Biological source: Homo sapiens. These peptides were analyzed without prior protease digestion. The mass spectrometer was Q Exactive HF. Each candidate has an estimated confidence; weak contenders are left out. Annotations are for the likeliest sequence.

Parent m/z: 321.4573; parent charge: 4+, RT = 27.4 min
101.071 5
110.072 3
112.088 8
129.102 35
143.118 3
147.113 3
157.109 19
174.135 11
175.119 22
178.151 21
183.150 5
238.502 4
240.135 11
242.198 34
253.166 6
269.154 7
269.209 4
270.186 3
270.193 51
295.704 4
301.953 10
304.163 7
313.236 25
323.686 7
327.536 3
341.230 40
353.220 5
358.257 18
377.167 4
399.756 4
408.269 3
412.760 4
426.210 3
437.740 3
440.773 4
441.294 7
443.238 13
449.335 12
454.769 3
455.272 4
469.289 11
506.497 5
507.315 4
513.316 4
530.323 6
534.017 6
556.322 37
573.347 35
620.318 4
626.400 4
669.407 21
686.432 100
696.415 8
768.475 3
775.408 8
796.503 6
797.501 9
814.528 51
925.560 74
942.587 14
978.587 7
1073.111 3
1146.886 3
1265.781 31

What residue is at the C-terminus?
Arginine [R].

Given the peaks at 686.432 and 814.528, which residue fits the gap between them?
The residue mass of lysine (K) is 128.095, which matches the gap of 128.096.

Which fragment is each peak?
y1 = 175.119; y2 = 304.163; y4 = 573.347; y5 = 686.432; y6 = 814.528; y7 = 942.587; y8++ = 507.315; b2 = 270.193; b3 = 341.230; b4 = 469.289; y1-H2O = 157.109; y3-NH3 = 443.238; y4-NH3 = 556.322; y5-NH3 = 669.407; y6-NH3 = 797.501; y7-NH3 = 925.560; b2-NH3 = 253.166; a2 = 242.198; a3 = 313.236; a4 = 441.294; imm(Q) = 101.071; imm(R-NH3) = 112.088

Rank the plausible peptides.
{"RIAQKIIRER": 0.99}

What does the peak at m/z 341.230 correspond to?
The ion observed at m/z 341.230 is b3. It represents the first 3 residues (RIA), charge 1+.

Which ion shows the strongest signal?
The peak at m/z 686.432 is assigned to y5, which represents the last 5 residues (IIRER), charge 1+.